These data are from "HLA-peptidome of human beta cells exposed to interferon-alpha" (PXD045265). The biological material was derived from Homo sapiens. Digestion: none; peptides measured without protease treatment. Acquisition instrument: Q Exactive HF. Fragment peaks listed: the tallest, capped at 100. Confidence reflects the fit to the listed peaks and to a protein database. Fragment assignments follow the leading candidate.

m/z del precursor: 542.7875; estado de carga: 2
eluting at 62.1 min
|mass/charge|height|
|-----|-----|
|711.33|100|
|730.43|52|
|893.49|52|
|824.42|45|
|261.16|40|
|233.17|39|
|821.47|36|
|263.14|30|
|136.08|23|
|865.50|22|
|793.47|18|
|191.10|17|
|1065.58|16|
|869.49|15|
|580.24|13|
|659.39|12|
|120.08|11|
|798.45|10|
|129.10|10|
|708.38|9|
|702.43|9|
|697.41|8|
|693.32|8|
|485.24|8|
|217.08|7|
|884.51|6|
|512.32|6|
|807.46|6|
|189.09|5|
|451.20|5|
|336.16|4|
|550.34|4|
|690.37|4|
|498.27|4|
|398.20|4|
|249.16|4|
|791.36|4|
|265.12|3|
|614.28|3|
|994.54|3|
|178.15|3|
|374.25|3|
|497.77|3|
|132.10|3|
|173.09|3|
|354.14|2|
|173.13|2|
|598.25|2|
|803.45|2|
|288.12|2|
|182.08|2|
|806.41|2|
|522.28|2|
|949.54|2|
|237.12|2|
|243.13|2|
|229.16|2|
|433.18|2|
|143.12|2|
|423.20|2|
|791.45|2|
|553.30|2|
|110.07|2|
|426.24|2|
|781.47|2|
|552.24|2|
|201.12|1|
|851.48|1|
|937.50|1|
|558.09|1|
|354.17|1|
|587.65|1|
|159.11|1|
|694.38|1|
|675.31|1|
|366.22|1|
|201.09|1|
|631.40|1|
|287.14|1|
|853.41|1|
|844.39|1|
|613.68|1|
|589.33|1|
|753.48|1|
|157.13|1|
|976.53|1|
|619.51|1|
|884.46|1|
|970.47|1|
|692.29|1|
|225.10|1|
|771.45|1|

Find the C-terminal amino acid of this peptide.
Residue: leucine or isoleucine (L/I).

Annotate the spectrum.
mz,ion
132.10,y1 +I
398.20,y3 +HE
485.24,y4 +S
614.28,y5 +E
711.33,y6 +P
937.50,y8 +II
261.16,b2 +FI
374.25,b3 +I
243.13,y2-H2O
693.32,y6-H2O
233.17,a2
354.14,internal ESH
451.20,internal PESH
580.24,internal PESHE
110.07,immonium H
120.08,immonium F

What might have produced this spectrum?
#1 FIIPESHEI, near certain

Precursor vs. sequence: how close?
Error in ppm: +0.4 (calculated m/z 542.7873).